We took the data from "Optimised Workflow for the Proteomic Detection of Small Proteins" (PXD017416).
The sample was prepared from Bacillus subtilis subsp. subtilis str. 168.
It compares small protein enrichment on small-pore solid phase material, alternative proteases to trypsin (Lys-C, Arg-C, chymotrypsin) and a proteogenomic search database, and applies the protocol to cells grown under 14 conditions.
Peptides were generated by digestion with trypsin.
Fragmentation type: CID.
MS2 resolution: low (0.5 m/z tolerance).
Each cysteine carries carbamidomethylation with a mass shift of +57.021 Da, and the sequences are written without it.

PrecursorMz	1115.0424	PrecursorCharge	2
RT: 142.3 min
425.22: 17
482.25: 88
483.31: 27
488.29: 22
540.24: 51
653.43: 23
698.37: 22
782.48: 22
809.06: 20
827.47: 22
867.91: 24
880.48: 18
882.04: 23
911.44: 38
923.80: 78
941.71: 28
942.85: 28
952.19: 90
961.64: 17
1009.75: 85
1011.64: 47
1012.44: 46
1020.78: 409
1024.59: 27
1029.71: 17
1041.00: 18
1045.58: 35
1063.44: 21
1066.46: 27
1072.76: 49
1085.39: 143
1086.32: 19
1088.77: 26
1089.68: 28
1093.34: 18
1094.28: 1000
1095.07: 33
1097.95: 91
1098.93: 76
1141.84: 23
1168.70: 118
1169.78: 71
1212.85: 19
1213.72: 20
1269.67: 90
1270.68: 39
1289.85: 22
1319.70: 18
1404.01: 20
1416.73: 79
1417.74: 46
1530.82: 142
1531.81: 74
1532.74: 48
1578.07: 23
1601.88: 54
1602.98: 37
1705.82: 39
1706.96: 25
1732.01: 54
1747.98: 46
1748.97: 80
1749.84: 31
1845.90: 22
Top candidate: [+43.0058]-FPFAANGRALSLNETDGFMK
Certainty: doubtful
Precursor neutral mass: 2228.070 Da
Peak identities:
425.22: 17 [y(3)]
482.25: 88 [y(4)]
483.31: 27 [y(4) iso1]
488.29: 22 [b(4)-H2O]
540.24: 51 [unassigned]
653.43: 23 [unassigned]
698.37: 22 [y(6)]
782.48: 22 [unassigned]
809.06: 20 [unassigned]
827.47: 22 [y(7)]
867.91: 24 [unassigned]
880.48: 18 [unassigned]
882.04: 23 [unassigned]
911.44: 38 [unassigned]
923.80: 78 [unassigned]
941.71: 28 [unassigned]
942.85: 28 [unassigned]
952.19: 90 [unassigned]
961.64: 17 [unassigned]
1009.75: 85 [unassigned]
1011.64: 47 [unassigned]
1012.44: 46 [unassigned]
1020.78: 409 [unassigned]
1024.59: 27 [unassigned]
1029.71: 17 [unassigned]
1041.00: 18 [unassigned]
1045.58: 35 [unassigned]
1063.44: 21 [unassigned]
1066.46: 27 [unassigned]
1072.76: 49 [unassigned]
1085.39: 143 [unassigned]
1086.32: 19 [unassigned]
1088.77: 26 [b(10)]
1089.68: 28 [unassigned]
1093.34: 18 [unassigned]
1094.28: 1000 [unassigned]
1095.07: 33 [unassigned]
1097.95: 91 [unassigned]
1098.93: 76 [unassigned]
1141.84: 23 [unassigned]
1168.70: 118 [unassigned]
1169.78: 71 [unassigned]
1212.85: 19 [unassigned]
1213.72: 20 [unassigned]
1269.67: 90 [unassigned]
1270.68: 39 [unassigned]
1289.85: 22 [unassigned]
1319.70: 18 [unassigned]
1404.01: 20 [unassigned]
1416.73: 79 [unassigned]
1417.74: 46 [unassigned]
1530.82: 142 [unassigned]
1531.81: 74 [unassigned]
1532.74: 48 [unassigned]
1578.07: 23 [unassigned]
1601.88: 54 [unassigned]
1602.98: 37 [unassigned]
1705.82: 39 [y(16)-H2O]
1706.96: 25 [unassigned]
1732.01: 54 [unassigned]
1747.98: 46 [b(16)]
1748.97: 80 [unassigned]
1749.84: 31 [unassigned]
1845.90: 22 [unassigned]